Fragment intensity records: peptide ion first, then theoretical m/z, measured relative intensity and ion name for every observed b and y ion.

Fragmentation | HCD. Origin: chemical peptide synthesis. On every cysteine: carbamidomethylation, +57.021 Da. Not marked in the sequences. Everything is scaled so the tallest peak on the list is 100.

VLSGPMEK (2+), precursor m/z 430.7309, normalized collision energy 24
147.113/1 y1
213.160/20 b2
276.155/1 y2
300.192/1 b3
324.655/1 y6(2+)
381.197/2 y7(2+)
504.249/3 y4
561.270/6 y5
648.302/100 y6
761.386/17 y7

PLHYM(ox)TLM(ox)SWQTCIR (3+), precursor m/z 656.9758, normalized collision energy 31
175.119/17 y1
211.144/3 b2
288.203/3 y2
348.203/5 b3
380.178/15 b6(2+)
432.213/5 y6(2+)
436.720/10 b7(2+)
448.234/19 y3
510.238/18 b8(2+)
511.266/4 b4
549.281/68 y4
553.754/4 b9(2+)
658.302/14 b5
677.340/100 y5
759.349/33 b6
863.419/36 y6
872.433/24 b7
950.451/57 y7
1019.469/14 b8
1097.487/15 y8
1106.501/14 b9

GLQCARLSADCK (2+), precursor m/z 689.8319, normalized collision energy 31
147.113/21 y1
171.113/5 b2
299.171/4 b3
307.143/79 y2
422.170/6 y3
540.750/5 y9(2+)
580.240/5 y5
604.779/17 y10(2+)
686.340/5 b6
849.425/6 y7
886.456/5 b8
920.462/5 y8
957.493/6 b9
1072.520/100 b10
1080.492/13 y9
1232.551/6 b11